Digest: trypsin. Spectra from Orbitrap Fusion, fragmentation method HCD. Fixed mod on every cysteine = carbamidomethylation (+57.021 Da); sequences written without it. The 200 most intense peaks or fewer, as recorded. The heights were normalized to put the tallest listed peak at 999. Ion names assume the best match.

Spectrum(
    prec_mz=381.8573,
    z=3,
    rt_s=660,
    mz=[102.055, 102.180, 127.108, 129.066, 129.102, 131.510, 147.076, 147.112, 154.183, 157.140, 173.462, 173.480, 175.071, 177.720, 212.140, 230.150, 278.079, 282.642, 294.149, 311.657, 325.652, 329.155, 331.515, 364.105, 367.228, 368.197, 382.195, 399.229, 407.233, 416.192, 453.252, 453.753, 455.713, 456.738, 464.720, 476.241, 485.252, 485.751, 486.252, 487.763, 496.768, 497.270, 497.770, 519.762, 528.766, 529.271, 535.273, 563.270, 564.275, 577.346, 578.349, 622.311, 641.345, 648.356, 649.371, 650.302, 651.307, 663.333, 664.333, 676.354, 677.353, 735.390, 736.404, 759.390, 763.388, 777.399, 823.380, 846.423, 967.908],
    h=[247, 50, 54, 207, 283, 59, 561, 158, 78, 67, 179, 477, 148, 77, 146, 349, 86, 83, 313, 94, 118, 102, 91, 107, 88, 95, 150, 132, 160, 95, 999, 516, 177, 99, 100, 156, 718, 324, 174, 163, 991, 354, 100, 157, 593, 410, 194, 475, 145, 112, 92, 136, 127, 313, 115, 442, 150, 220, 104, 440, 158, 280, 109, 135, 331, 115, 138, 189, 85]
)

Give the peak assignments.
y1-H2O+ = 129.102, a2+ = 147.076, y1+ = 147.112, b2+ = 175.071, y2-CH4SO+ = 230.150, y2+ = 294.149, int GDR = 329.155, y6-CH4SO++ = 367.228, y6++ = 399.229, y3+ = 407.233, int SGDR = 416.192, y8-CH4SO++ = 453.252, y8-CH4SO++ M+1 = 453.753, y7++ = 456.738, y8-H2O++ = 476.241, y8++ = 485.252, y8++ M+1 = 485.751, y8++ M+2 = 486.252, y9-CH4SO++ = 496.768, y9-CH4SO++ M+1 = 497.270, y9-CH4SO++ M+2 = 497.770, y9-H2O++ = 519.762, y9++ = 528.766, y9++ M+1 = 529.271, y5-CH4SO+ = 577.346, y5+ = 641.345

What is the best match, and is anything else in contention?
SSGDRPHLM(+15.99)K (prob. 99%)

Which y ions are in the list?
y1, y2, y3, y5, y6, y7, y8 and y9.

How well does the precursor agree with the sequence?
Calculated m/z 381.8574 implies an error of -0.1 ppm.

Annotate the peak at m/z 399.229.
m/z 399.229: y6++, the last 6 residues (RPHLMK), charge 2+.

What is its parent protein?
60S ribosomal protein L6 (rpl6, B6K4V2), residues 185 to 194.